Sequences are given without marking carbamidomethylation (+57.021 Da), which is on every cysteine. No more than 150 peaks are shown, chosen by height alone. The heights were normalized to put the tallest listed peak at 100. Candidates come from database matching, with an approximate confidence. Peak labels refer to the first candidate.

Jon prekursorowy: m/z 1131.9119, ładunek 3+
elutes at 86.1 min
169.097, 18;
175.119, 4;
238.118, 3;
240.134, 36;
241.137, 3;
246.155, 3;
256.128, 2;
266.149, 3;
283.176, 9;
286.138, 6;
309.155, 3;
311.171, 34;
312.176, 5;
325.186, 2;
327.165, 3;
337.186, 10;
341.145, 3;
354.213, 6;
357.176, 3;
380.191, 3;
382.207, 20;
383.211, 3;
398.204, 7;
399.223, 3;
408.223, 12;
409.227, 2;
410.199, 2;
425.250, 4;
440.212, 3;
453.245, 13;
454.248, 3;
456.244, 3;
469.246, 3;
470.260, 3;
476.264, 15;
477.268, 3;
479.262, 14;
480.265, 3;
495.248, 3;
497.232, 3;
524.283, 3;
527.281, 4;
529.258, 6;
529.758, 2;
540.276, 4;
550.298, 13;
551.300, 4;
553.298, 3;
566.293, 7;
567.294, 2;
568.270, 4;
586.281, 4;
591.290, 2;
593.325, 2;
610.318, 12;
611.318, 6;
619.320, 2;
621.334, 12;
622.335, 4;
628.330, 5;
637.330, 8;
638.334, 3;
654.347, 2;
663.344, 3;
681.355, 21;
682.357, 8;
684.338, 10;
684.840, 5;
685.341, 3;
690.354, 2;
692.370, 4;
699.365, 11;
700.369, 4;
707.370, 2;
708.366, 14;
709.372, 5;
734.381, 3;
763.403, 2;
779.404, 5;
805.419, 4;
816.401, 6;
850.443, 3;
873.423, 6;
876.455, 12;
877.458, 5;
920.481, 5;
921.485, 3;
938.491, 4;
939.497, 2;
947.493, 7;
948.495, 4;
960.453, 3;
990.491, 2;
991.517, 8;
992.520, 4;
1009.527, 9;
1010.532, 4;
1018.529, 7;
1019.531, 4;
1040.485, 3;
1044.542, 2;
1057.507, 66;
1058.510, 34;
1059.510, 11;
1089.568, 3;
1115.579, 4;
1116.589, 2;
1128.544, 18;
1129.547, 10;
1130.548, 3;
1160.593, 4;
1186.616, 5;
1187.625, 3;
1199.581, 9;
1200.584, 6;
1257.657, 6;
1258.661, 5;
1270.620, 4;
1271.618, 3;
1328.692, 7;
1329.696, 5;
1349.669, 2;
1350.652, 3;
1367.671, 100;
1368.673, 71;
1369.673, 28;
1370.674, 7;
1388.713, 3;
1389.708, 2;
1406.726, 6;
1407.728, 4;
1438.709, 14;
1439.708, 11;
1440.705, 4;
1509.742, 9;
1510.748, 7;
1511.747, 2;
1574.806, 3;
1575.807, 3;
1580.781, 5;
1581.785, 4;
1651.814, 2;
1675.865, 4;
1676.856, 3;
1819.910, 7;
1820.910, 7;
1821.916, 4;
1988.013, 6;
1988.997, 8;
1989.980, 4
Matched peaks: 175.12 is y1 +R | 246.16 is y2 +A | 476.26 is y4 +MV | 591.29 is y5 +D | 816.40 is y8 +PGA | 873.42 is y9 +G | 960.45 is y10 +S | 1057.51 is y11 +P | 529.26 is y11++ | 1128.54 is y12 +A | 1199.58 is y13 +A | 1270.62 is y14 +A | 1367.67 is y15 +P | 684.34 is y15++ | 1438.71 is y16 +A | 1509.74 is y17 +A | 1580.78 is y18 +A | 1651.81 is y19 +A | 1819.91 is y21 +PA | 1988.01 is y23 +PA | 286.14 is b3 +ADV | 399.22 is b4 +I | 456.24 is b5 +G | 527.28 is b6 +A | 628.33 is b7 +T | 699.37 is b8 +A | 938.49 is b11 +PAA | 1009.53 is b12 +A | 1406.73 is b17 | 1574.81 is b19 +PA | 1040.49 is y11-NH3 | 1349.67 is y15-H2O | 1350.65 is y15-NH3 | 610.32 is b7-H2O | 681.36 is b8-H2O | 920.48 is b11-H2O | 991.52 is b12-H2O | 1388.71 is b17-H2O | 169.10 is internal AP | 238.12 is internal PAS-H2O | 240.13 is internal APA | 256.13 is internal PAS | 266.15 is internal PAP | 311.17 is internal APAA | 327.17 is internal APAS | 337.19 is internal APAP | 341.15 is internal PGAD | 382.21 is internal PAAAA | 398.20 is internal PASAA | 408.22 is internal PAAAP | 453.25 is internal PAAAAA | 479.26 is internal PAAAPA | 241.14 is internal APA 13C | 312.18 is internal APAA 13C | 383.21 is internal PAAAA 13C | 409.23 is internal PAAAP 13C | 454.25 is internal PAAAAA 13C | 477.27 is y4 13C | 480.27 is internal PAAAPA 13C | 529.76 is y11++ 13C | 611.32 is b7-H2O 13C | 682.36 is b8-H2O 13C | 684.84 is y15++ 13C | 685.34 is y15++ 13C2 | 700.37 is b8 13C | 921.49 is b11-H2O 13C | 939.50 is b11 13C | 992.52 is b12-H2O 13C | 1010.53 is b12 13C | 1058.51 is y11 13C | 1059.51 is y11 13C2 | 1129.55 is y12 13C | 1130.55 is y12 13C2 | 1200.58 is y13 13C | 1271.62 is y14 13C | 1368.67 is y15 13C | 1369.67 is y15 13C2 | 1370.67 is y15 13C3 | 1389.71 is b17-H2O 13C | 1407.73 is b17 13C | 1439.71 is y16 13C | 1440.71 is y16 13C2 | 1510.75 is y17 13C | 1511.75 is y17 13C2 | 1575.81 is b19 13C | 1581.79 is y18 13C | 1820.91 is y21 13C | 1821.92 is y21 13C2
Leading candidate: ADVIGATAPAAAPASAAPAPAAAAAPAAAPSGPGADMVAR (99%)
Modified residues: none; Elemental formula: C146H237N43O48S; Theoretical neutral mass: 3392.7147 Da; Precursor error: -0.2 ppm; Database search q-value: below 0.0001; Observed mass: 3392.714 Da; Order not shown by the fragments: A1-V3, P9-A11, P13-A17, P18-A19, P20-A21, P33-A35, M37-V38

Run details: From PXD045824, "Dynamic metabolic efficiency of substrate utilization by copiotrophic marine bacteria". The study's record names Alteromonas macleodii and Ruegeria pomeroyi DSS-3. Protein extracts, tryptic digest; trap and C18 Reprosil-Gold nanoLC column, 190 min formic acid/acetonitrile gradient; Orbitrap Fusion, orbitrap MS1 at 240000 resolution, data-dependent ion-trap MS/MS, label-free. Digestion enzyme: trypsin. The mass spectrometer was Orbitrap Fusion.